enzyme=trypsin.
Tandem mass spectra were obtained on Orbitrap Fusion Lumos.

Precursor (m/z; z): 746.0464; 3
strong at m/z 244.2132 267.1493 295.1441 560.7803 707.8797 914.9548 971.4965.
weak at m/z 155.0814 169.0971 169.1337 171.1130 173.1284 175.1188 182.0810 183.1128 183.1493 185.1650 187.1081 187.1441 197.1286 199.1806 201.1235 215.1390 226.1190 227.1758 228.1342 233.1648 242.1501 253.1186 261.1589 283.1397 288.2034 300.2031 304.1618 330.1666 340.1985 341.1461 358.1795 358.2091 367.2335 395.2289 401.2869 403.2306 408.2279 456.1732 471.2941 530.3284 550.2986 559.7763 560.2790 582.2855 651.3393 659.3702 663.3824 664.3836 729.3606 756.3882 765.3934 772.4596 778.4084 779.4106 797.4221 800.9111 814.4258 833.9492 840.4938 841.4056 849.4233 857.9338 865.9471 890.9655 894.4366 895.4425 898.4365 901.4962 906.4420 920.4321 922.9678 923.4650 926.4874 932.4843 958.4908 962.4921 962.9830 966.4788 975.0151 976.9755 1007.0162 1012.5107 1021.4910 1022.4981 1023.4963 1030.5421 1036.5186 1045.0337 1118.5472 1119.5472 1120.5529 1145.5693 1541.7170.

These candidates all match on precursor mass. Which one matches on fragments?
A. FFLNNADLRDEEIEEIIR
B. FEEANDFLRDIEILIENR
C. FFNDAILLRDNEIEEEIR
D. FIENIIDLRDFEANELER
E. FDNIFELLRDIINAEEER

FFLNNADLRDEEIEEIIR, option A.

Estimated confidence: firm, 99%
Identified fragments: 175.1188 -> y1; 199.1806 -> int. II-CO; 227.1758 -> int. II; 228.1342 -> int. LN; 233.1648 -> int. FL-CO; 261.1589 -> int. FL; 267.1493 -> a2; 288.2034 -> y2; 295.1441 -> b2; 401.2869 -> y3; 408.2279 -> b3; 530.3284 -> y4; 651.3393 -> y10^2; 659.3702 -> y5; 707.8797 -> y11^2; 756.3882 -> y12-H2O^2; 765.3934 -> y12^2; 772.4596 -> y6; 800.9111 -> y13^2; 849.4233 -> y14-NH3^2; 857.9338 -> y14^2; 901.4962 -> y7; 906.4420 -> y15-NH3^2; 914.9548 -> y15^2; 962.4921 -> y16-H2O^2; 962.9830 -> y16-NH3^2; 971.4965 -> y16^2; 1022.4981 -> b17-H2O^2; 1030.5421 -> y8; 1036.5186 -> y17-NH3^2; 1045.0337 -> y17^2; 1145.5693 -> y9